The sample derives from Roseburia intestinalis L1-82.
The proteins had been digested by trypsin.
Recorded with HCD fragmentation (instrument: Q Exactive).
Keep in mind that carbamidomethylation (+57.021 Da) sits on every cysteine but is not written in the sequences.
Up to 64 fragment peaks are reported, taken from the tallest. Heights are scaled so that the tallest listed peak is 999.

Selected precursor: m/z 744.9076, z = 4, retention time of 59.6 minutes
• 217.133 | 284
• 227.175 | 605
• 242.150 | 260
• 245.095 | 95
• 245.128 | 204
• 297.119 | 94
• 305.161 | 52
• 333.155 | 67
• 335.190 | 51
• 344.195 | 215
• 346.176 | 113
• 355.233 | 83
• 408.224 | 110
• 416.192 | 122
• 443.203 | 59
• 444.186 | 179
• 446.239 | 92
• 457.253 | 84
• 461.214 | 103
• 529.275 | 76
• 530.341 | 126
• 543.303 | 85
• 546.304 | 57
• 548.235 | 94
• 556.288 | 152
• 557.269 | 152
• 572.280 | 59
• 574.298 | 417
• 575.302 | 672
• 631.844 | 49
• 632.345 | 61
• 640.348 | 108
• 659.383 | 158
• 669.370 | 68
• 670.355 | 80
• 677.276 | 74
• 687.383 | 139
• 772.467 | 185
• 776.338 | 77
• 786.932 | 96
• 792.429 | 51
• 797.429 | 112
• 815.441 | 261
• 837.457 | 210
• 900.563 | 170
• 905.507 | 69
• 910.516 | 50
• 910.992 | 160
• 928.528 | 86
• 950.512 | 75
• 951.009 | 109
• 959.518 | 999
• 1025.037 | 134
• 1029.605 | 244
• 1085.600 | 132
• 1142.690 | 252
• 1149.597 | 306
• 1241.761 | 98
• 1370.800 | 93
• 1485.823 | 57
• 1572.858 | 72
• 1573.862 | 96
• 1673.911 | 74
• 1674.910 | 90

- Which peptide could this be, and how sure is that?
  1. QAGGFIIQLMPFTSDEVIEKLENKIR, probability 99%

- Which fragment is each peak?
  959.518 y16(2+) | 227.175 int(II) | 574.298 b6 | 217.133 int(PF-CO) | 815.441 b8 | 242.150 int(IQ) | 1142.690 y9 | 1029.605 y8 | 837.457 y14(2+) | 245.128 int(PF) | 772.467 y6 | 444.186 b5-NH3 | 900.563 y7 | 910.992 y15(2+) | 659.383 y5 | 557.269 b6-NH3 | 556.288 b6-H2O | 687.383 b7 | 1025.037 y17(2+) | 530.341 y4 | 346.176 int(PFT) | 797.429 b8-H2O | 951.009 y16-NH3(2+) | 461.214 b5 | 1241.761 y10 | 1573.862 y13 iso1 | 786.932 y13(2+) | 297.119 b4-NH3 | 548.235 int(PFTSD) | 1370.800 y11 | 1674.910 y14 iso1 | 928.528 b9 | 355.233 int(IIQ) | 670.355 b7-NH3 | 950.512 y16-H2O(2+) | 1673.911 y14 | 677.276 int(PFTSDE) | 1572.858 y13 | 669.370 b7-H2O | 333.155 int(AGGF) | 443.203 b5-H2O | 1485.823 y12 | 546.304 a6 | 910.516 b9-H2O

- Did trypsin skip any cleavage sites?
  The count is 2, after K20 and K24.

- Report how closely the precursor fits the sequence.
  From the calculated m/z, 744.9020, an error of +7.5 ppm follows.